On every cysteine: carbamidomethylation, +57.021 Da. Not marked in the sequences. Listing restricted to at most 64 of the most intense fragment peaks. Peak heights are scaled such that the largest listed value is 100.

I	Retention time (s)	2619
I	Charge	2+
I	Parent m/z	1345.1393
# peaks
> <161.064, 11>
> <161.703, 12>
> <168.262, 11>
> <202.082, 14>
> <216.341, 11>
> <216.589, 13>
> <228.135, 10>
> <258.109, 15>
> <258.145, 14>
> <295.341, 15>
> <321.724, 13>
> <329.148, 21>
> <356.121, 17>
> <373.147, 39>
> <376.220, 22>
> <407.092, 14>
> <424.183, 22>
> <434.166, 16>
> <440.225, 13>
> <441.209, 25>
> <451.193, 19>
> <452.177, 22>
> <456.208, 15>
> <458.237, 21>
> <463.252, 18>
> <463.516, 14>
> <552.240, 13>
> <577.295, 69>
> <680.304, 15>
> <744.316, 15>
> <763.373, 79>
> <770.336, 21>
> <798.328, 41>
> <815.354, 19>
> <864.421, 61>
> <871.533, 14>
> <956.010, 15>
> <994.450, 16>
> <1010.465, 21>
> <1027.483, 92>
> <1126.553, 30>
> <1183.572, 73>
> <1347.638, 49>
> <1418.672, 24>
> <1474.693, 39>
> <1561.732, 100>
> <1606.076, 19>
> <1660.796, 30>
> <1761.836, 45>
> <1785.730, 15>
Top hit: SNNGIEEALTVSGAYGVYTWNSTQK - secure
Theoretical neutral mass: 2688.2667 Da; Mass error: -1.0 ppm; Matched intensity: 62%; Cleavages seen: 16 of 24; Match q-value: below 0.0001; Protein: Hypothetical lipoprotein (Fjoh_1698, A5FJ83); Order not shown by the fragments: S1-N2, N3-G4, I5-E7, G13-Y15, T23-K25
Assigned peaks: 202.082 b2 | 258.145 y2-NH3 | 356.121 b4-NH3 | 373.147 b4 | 376.220 y3 | 463.252 y4 | 577.295 y5 | 744.316 b7 | 763.373 y6 | 798.328 b8-NH3 | 815.354 b8 | 864.421 y7 | 1010.465 y8-NH3 | 1027.483 y8 | 1126.553 y9 | 1183.572 y10 | 1474.693 y13 | 1561.732 y14 | 1660.796 y15 | 1761.836 y16

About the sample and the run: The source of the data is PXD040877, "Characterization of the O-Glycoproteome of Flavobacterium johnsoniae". The sample is from Flavobacterium johnsoniae UW101. Sample conditions: strain: UW101; extract: SDS-PAGE gel bands, trypsin digest. Proteins were subjected to digestion with trypsin. For these measurements the instrument was Orbitrap Fusion Lumos.